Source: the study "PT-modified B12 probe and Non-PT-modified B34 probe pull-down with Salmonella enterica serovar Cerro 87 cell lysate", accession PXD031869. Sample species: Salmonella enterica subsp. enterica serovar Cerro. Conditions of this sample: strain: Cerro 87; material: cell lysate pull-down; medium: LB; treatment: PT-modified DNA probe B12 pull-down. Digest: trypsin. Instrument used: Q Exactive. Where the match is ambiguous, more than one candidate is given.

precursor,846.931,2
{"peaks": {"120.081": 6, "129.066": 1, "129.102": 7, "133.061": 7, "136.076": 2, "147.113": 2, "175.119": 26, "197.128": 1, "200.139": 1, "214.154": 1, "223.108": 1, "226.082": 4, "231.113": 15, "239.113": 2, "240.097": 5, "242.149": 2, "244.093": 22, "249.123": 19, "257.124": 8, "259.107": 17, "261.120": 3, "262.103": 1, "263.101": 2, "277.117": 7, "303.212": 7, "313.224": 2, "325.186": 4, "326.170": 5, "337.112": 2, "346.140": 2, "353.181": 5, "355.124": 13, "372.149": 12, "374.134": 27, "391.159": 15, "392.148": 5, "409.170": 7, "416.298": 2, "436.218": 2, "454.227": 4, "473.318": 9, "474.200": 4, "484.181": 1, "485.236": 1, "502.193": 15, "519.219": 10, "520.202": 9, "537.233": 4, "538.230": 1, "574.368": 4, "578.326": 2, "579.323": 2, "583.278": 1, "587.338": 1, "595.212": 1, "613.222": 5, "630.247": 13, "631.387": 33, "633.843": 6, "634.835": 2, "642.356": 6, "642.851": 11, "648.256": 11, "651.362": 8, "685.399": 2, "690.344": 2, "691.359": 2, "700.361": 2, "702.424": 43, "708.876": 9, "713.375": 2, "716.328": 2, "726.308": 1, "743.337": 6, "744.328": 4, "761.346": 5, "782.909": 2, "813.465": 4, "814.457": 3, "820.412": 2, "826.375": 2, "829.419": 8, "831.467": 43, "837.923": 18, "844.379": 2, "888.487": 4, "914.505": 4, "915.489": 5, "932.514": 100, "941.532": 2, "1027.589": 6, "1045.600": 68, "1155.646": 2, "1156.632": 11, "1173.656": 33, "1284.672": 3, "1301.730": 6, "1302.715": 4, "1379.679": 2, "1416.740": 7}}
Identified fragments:
ion	m/z
F immonium	120.081
int. AG	129.066
y1	175.119
int. QL-CO	214.154
int. QL	242.149
int. DQ	244.093
a2	249.123
int. QQ	257.124
b2-H2O	259.107
int. FD	263.101
b2	277.117
y2	303.212
int. DQQ	372.149
b3-H2O	374.134
int. FDQ	391.159
b3	392.148
y3	416.298
y4	473.318
int. DQQL	485.236
b4-H2O	502.193
int. FDQQ	519.219
b4	520.202
y5	574.368
y11-H2O++	578.326
y11++	587.338
b5-H2O	630.247
y6	631.387
y12-H2O++	642.356
y12-NH3++	642.851
b5	648.256
y12++	651.362
y7-NH3	685.399
y13-NH3++	700.361
y7	702.424
y13++	708.876
b6-H2O	743.337
b6	761.346
y8	831.467
prec-H2O++	837.923
b7-H2O	844.379
y9-H2O	914.505
y9-NH3	915.489
y9	932.514
y10-H2O	1027.589
y10	1045.600
y11-H2O	1155.646
y11-NH3	1156.632
y11	1173.656
y13	1416.740
What it could be:
#1 EFDQQLTEAGTGLKR	confident, 99%
PTMs: none; Formula: C72H117N21O26; Explained intensity: 79%; Cleavages seen: 13 of 14; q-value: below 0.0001